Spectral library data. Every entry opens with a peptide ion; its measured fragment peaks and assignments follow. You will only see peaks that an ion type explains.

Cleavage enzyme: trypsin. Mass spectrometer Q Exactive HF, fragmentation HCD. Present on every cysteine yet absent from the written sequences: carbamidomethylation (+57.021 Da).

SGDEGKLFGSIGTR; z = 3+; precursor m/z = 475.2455
102.056 24 E immonium
117.066 38 a2
120.081 100 F immonium
145.061 58 b2
158.092 24 y1-NH3
175.119 63 y1
260.087 25 b3
274.118 14 int(FGS-H2O)
292.129 13 int(FGS)
299.209 12 int(GKL)
316.160 17 y3-NH3
333.188 68 y3
446.272 23 y4
533.304 24 y5
590.326 99 y6
669.326 12 b7-H2O
687.337 15 b7
737.393 85 y7
850.480 59 y8
Estimated confidence: very high, 99%

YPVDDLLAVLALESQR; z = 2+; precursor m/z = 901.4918
136.076 32 Y immonium
143.118 10 int(AV-CO)
169.134 10 int(PV-CO)
171.112 5 int(AV)
175.119 26 y1
197.128 10 int(PV)
227.175 7 int(LL)
233.129 12 a2
261.124 14 b2
312.154 30 int(PVD)
390.204 10 y3
427.181 25 int(PVDD)
540.267 14 int(PVDDL)
632.332 15 y5
703.370 36 y6
816.460 51 y7
869.441 51 b8-H2O
915.522 43 y8
986.566 100 y9
1099.649 40 y10
1212.724 13 y11
1327.748 12 y12
1442.787 39 y13
1541.836 26 y14
Estimated confidence: very high, 99%

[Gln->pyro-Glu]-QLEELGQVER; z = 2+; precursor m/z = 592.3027
84.045 13 a1
86.097 100 L/I immonium
101.071 11 Q immonium
102.055 14 E immonium
158.092 3 y1-NH3
175.120 16 y1
197.128 9 a2
207.112 3 b2-H2O
225.124 11 b2
304.161 5 y2
354.167 5 b3
403.231 3 y3
588.309 26 y5
701.387 4 y6
830.441 3 y7
Estimated confidence: very high, 99%

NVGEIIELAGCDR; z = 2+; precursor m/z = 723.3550
102.055 3 E immonium
175.119 23 y1
186.124 100 a2
187.071 7 int(GE)
197.092 5 b2-NH3
214.118 59 b2
215.140 3 int(EI-CO)
243.134 8 int(EI)
254.113 4 b3-NH3
271.139 14 b3
286.140 7 int(VGE)
290.147 3 y2
300.156 12 int(GEI)
356.218 4 int(EII)
372.186 4 a4
383.157 7 b4-NH3
400.182 27 b4
450.177 4 y3
485.272 4 a5
490.169 5 y4-NH3
496.240 4 b5-NH3
507.198 30 y4
513.266 7 b5
561.208 4 y5-NH3
578.235 31 y5
691.318 31 y6
802.348 5 y7-H2O
820.361 47 y7
933.445 63 y8
1046.529 37 y9
1175.574 9 y10
1215.562 3 y11-NH3
1232.594 61 y11
Estimated confidence: very high, 99%

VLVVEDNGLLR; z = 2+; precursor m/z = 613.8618
86.097 100 L/I immonium
87.056 9 N immonium
102.055 15 E immonium
112.087 4 R-NH3 immonium
158.093 6 y1-NH3
175.119 17 y1
185.165 23 a2
213.160 28 b2
312.228 4 b3
572.351 6 y5
687.376 7 y6
816.417 15 y7
915.485 14 y8
1014.559 10 y9
Estimated confidence: very high, 99%